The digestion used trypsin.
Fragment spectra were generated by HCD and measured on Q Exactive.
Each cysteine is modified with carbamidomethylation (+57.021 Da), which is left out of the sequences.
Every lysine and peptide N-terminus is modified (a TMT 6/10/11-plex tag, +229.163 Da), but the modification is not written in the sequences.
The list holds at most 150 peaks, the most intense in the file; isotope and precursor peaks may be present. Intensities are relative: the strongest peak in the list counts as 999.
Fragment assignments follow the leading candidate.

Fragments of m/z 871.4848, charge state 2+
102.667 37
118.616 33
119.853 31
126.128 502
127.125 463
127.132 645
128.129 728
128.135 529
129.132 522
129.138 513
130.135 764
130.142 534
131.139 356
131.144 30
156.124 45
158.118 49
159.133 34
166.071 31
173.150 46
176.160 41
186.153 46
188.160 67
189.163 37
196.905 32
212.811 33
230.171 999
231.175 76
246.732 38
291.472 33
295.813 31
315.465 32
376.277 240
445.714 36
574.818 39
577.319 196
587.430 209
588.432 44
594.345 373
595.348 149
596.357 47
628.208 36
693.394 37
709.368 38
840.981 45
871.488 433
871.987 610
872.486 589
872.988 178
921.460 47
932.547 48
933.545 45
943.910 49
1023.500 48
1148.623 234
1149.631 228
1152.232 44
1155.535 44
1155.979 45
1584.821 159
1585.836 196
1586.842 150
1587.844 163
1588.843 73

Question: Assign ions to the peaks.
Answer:
376.28: y1
594.35: y2
709.37: y3
1155.54: y7
587.43: b1
932.55: b4
1148.62: b6
574.82: b6++
577.32: y2-NH3
921.46: y5-H2O
871.49: prec++
230.17: whole tag
126.13: reporter ion
127.13: reporter ion
127.13: reporter ion
128.13: reporter ion
128.14: reporter ion
129.13: reporter ion
129.14: reporter ion
130.14: reporter ion
130.14: reporter ion
131.14: reporter ion
131.14: reporter ion
231.18: whole tag iso1
588.43: b1 iso1
595.35: y2 iso1
871.99: prec++ iso1
872.49: prec++ iso2
872.99: prec++ iso3
933.55: b4 iso1
1149.63: b6 iso1

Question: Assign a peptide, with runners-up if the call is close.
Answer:
1. KSEETDW(+31.99)K | 90%

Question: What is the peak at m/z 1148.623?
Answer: The ion at m/z 1148.623 is b6, corresponding to the first 6 residues (KSEETD), charge 1+.

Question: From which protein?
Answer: Titin (Ttn, A2ASS6), residues 27913 to 27920.

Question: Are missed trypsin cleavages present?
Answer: 1 (after K1).

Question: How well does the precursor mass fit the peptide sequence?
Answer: Theory gives m/z 871.4824; the error is then +2.7 ppm.